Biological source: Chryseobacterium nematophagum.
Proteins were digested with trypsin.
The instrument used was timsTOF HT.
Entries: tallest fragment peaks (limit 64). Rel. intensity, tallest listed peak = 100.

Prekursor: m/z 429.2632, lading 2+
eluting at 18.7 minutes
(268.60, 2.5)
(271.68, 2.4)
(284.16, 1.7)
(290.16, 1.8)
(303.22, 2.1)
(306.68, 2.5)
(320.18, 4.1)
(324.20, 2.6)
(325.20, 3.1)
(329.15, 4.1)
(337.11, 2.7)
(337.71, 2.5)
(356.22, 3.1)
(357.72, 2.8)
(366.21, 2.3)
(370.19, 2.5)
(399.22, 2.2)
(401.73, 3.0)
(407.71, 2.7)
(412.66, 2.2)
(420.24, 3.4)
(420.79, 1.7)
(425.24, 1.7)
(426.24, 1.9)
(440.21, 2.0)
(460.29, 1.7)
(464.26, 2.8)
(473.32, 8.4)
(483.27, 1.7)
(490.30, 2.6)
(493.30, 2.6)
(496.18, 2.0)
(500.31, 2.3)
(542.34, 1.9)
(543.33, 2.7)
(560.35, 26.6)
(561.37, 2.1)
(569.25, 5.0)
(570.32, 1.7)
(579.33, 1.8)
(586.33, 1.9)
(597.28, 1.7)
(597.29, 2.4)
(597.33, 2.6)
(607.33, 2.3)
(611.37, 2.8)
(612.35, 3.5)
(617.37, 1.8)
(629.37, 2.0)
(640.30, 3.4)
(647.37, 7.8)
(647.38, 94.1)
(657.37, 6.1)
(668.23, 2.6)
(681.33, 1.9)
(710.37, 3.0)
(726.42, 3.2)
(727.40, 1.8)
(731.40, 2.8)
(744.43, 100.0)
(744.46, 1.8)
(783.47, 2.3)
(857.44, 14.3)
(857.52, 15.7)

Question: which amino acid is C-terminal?
R, that is, arginine.

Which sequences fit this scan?
LPSSGLKR (near certain)

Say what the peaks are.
[(271.68, "y5-H2O++"), (303.22, "y2"), (324.20, "y6++"), (473.32, "y4"), (542.34, "y5-H2O"), (543.33, "y5-NH3"), (560.35, "y5"), (570.32, "int. PSSGLK"), (629.37, "y6-H2O"), (647.38, "y6"), (726.42, "y7-H2O"), (727.40, "y7-NH3"), (744.43, "y7"), (857.52, "precursor")]

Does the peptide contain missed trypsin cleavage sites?
1 missed, following K7.